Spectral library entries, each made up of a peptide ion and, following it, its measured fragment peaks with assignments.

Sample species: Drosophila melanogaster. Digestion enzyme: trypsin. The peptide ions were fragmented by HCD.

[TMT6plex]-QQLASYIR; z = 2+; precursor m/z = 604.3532
101.072 | 75 imm Q;
112.087 | 115 imm R-NH3;
115.087 | 68;
116.071 | 165;
119.049 | 68;
136.076 | 1000 imm Y;
156.113 | 146;
158.092 | 258 y(1)-NH3;
171.076 | 93;
173.150 | 68;
175.119 | 990 y(1);
176.160 | 88;
186.153 | 107;
188.160 | 182;
197.129 | 85;
200.103 | 133;
201.100 | 115;
203.113 | 80;
204.110 | 65;
211.670 | 112;
211.683 | 81;
211.688 | 69;
214.155 | 144 int(QL-CO);
223.108 | 123 int(SY-CO);
224.140 | 67;
230.170 | 864 tag ion;
240.098 | 74;
242.150 | 183 int(QL);
247.197 | 121;
249.160 | 166;
251.103 | 128 int(SY);
257.124 | 81;
271.176 | 269 y(2)-NH3;
272.161 | 70 int(LAS);
288.203 | 129 y(2);
304.129 | 142;
313.187 | 137 int(QLA);
330.234 | 333 a(1);
353.182 | 72;
358.229 | 461 b(1);
365.182 | 66;
375.255 | 120;
382.208 | 65;
424.219 | 69;
434.240 | 98 y(3)-NH3;
451.266 | 65 y(3);
458.293 | 116 a(2);
486.287 | 765 b(2);
538.298 | 111 y(4);
571.377 | 120 a(3);
599.372 | 410 b(3);
609.336 | 86 y(5);
642.414 | 73 a(4);
670.409 | 535 b(4);
722.423 | 87 y(6);
729.447 | 120 a(5);
739.431 | 242 b(5)-H2O;
757.441 | 386 b(5);
850.479 | 105 y(7);
892.511 | 72;
1032.550 | 82;
1049.575 | 251;
1050.573 | 295;
1052.587 | 150
Confidence: near certain

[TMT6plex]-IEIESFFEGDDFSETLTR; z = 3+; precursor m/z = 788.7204
102.055 | 47 imm E;
103.055 | 99;
116.071 | 16;
120.081 | 1000 imm F;
136.076 | 14;
158.092 | 32 y(1)-NH3;
169.061 | 19;
173.056 | 16 int(GD);
175.119 | 122 y(1);
176.160 | 13;
186.091 | 20;
187.144 | 27 int(TL-CO);
189.087 | 17 int(ES-CO);
199.071 | 18 int(ES-H2O);
207.113 | 33 int(SF-CO);
213.087 | 17;
213.728 | 20;
213.734 | 22;
215.139 | 44 int(TL);
217.082 | 35 int(ES);
230.170 | 99 tag ion;
230.177 | 29;
231.061 | 13 int(DD);
235.108 | 75 int(SF);
249.124 | 39 int(FE-CO);
259.140 | 49 y(2)-NH3;
263.103 | 15 int(DF);
267.149 | 20;
276.167 | 49 y(2);
277.118 | 37 int(FE);
284.087 | 28;
288.083 | 21 int(GDD);
300.119 | 41 int(SET-H2O);
315.258 | 57 a(1);
318.130 | 21 int(SET);
343.253 | 90 b(1);
350.134 | 15 int(DFS);
353.109 | 13;
372.224 | 14 y(3)-NH3;
381.104 | 15;
389.251 | 24 y(3);
399.115 | 23;
413.203 | 16;
444.302 | 36 a(2);
472.297 | 273 b(2);
490.298 | 75 y(4);
557.386 | 43 a(3);
585.381 | 125 b(3);
619.341 | 32 y(5);
686.430 | 44 a(4);
706.373 | 84 y(6);
714.424 | 226 b(4);
773.462 | 59 a(5);
783.446 | 146 b(5)-H2O;
801.456 | 153 b(5);
853.442 | 61 y(7);
902.520 | 28;
920.531 | 49 a(6);
930.515 | 43 b(6)-H2O;
948.524 | 30 b(6);
968.468 | 45 y(8);
1083.496 | 15 y(9);
1140.517 | 43 y(10);
2311.435 | 16
Confidence: near certain

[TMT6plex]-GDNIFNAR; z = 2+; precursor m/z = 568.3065
110.072 | 99;
112.087 | 188 imm R-NH3;
115.087 | 134;
116.071 | 113;
120.081 | 1000 imm F;
136.076 | 148;
147.113 | 152;
158.093 | 237 y(1)-NH3;
159.092 | 99;
171.113 | 122;
175.119 | 842 y(1);
175.125 | 76;
188.160 | 73;
217.135 | 71;
226.120 | 67;
227.853 | 62;
227.862 | 93;
229.130 | 117 y(2)-NH3;
230.077 | 102 int(DN);
230.170 | 394 tag ion;
234.124 | 66 int(FN-CO);
246.157 | 215 y(2);
248.181 | 81;
262.119 | 134 int(FN);
287.193 | 78 b(1);
294.182 | 72;
301.208 | 75;
326.147 | 93;
329.687 | 59;
342.107 | 60;
343.174 | 160 y(3)-NH3;
359.214 | 124;
360.200 | 75 y(3);
391.236 | 85;
402.219 | 417 b(2);
444.225 | 60;
472.299 | 135;
488.269 | 127 a(3);
490.240 | 57 y(4)-NH3;
507.269 | 156 y(4);
516.263 | 991 b(3);
516.293 | 89;
559.359 | 67;
601.351 | 601 a(4);
620.354 | 99 y(5);
629.348 | 731 b(4);
658.362 | 309;
717.400 | 134;
727.383 | 215;
734.396 | 641 y(6);
745.393 | 273;
748.422 | 106 a(5);
776.416 | 312 b(5);
809.454 | 162;
849.426 | 73 y(7);
890.462 | 139 b(6);
906.449 | 77;
920.490 | 65;
937.514 | 94;
960.455 | 114;
963.467 | 82;
977.481 | 542;
980.492 | 254;
981.489 | 360
Confidence: near certain

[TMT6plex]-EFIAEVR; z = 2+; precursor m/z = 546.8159
102.055 | 167 imm E;
112.087 | 134 imm R-NH3;
113.071 | 46;
115.087 | 126;
116.071 | 225;
120.081 | 195 imm F;
120.732 | 57;
120.738 | 53;
141.066 | 48;
142.098 | 137;
158.092 | 618 y(1)-NH3;
172.108 | 50;
173.092 | 112 int(AE-CO);
173.129 | 51;
175.119 | 1000 y(1);
185.128 | 75 int(IA);
186.087 | 86;
188.160 | 57;
198.087 | 49;
201.087 | 303 int(AE);
201.123 | 72;
202.084 | 120;
205.094 | 50;
213.816 | 51;
213.822 | 195;
215.114 | 66;
226.119 | 54;
230.170 | 532 tag ion;
232.141 | 148;
233.165 | 197 int(FI-CO);
239.150 | 64;
257.161 | 238 y(2)-NH3;
261.160 | 137 int(FI);
274.187 | 747 y(2);
277.118 | 49;
285.156 | 68;
331.218 | 154 a(1);
332.196 | 61 int(FIA);
349.151 | 76;
358.229 | 132;
359.212 | 519 b(1);
390.202 | 46;
445.260 | 217;
461.240 | 68 int(FIAE);
462.229 | 47;
474.267 | 84 y(4);
478.287 | 150 a(2);
506.281 | 586 b(2);
530.350 | 81;
558.346 | 150;
587.350 | 55 y(5);
591.371 | 96 a(3);
619.365 | 465 b(3);
624.310 | 54;
662.310 | 93;
662.409 | 51 a(4);
687.388 | 114;
690.402 | 271 b(4);
695.348 | 68;
734.420 | 148 y(6);
791.450 | 83 a(5);
819.447 | 107 b(5);
934.500 | 83;
935.496 | 139
Confidence: near certain

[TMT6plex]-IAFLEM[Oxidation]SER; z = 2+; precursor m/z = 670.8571
106.109 | 113;
106.112 | 185;
106.114 | 125;
111.116 | 105;
112.087 | 111 imm R-NH3;
114.114 | 102;
116.071 | 174;
120.081 | 279 imm F;
120.729 | 159;
120.732 | 162;
136.076 | 126;
138.592 | 122;
138.595 | 126;
138.598 | 141;
156.325 | 138;
158.092 | 191 y(1)-NH3;
158.483 | 122;
160.733 | 119;
171.290 | 119;
172.897 | 108;
175.119 | 567 y(1);
188.160 | 132;
188.644 | 146;
197.657 | 102;
212.902 | 109;
213.801 | 241;
213.807 | 571;
214.062 | 112;
217.082 | 156;
219.196 | 115;
219.905 | 118;
222.831 | 117;
230.170 | 1000 tag ion;
261.160 | 136;
264.822 | 134;
296.836 | 110;
299.796 | 109;
301.982 | 157;
315.259 | 159 a(1);
338.188 | 115;
343.254 | 292 b(1);
365.597 | 114;
414.292 | 352 b(2);
436.691 | 123;
450.325 | 138;
457.102 | 118;
474.231 | 186 y(4)-CH4SO;
494.339 | 118;
505.086 | 112;
533.366 | 137 a(3);
561.361 | 531 b(3);
632.368 | 127;
648.899 | 119;
674.444 | 264 b(4);
803.485 | 171 b(5);
879.613 | 150;
989.275 | 128;
991.202 | 129;
1118.584 | 140
Confidence: near certain